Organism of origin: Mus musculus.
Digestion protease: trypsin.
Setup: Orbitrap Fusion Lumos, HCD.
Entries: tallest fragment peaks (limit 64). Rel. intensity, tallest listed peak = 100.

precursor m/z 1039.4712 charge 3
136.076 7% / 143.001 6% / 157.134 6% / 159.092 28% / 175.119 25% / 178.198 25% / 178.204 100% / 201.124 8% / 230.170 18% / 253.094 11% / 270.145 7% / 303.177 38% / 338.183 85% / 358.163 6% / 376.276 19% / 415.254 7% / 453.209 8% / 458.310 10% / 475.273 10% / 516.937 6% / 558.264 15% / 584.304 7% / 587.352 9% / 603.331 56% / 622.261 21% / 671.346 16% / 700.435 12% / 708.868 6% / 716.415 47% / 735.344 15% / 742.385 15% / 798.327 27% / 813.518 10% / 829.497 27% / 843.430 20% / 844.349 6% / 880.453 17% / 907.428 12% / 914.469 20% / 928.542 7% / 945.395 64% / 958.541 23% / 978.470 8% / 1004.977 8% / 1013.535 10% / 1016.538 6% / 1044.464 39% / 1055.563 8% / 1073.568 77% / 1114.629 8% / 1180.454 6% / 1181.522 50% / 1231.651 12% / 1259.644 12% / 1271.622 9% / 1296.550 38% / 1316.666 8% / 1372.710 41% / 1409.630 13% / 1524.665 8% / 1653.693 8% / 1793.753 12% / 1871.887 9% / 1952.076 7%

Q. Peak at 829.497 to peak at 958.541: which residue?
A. Difference 129.044, in line with glutamate (E) (residue mass 129.043).

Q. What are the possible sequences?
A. (+229.16)-SSAQLLEDWGM(+15.99)EDIDHVFSEEDYR (very high, 99%)

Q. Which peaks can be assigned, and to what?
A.
- y1, 175.119
- y2, 338.183
- y3, 453.209
- y6, 798.327
- y7, 945.395
- y8, 1044.464
- y9, 1181.522
- y10, 1296.550
- y11, 1409.630
- y12, 1524.665
- y13, 1653.693
- b3, 475.273
- b4, 603.331
- b5, 716.415
- b6, 829.497
- b7, 958.541
- b8, 1073.568
- b9, 1259.644
- b10, 1316.666
- y15-CH4SO, 1793.753
- b8-H2O, 1055.563
- b15-CH4SO, 1871.887
- a9, 1231.651
- internal-DH, 253.094
- internal-LED, 358.163
- immonium Y, 136.076
- immonium W, 159.092
- whole tag, 230.170

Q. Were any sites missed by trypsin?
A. No missed cleavages.

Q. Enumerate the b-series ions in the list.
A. b3, b4, b5, b6, b7, b8, b9 and b10.

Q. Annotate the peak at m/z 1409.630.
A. The m/z 1409.630 peak is y11, meaning the last 11 residues (IDHVFSEEDYR), charge 1+.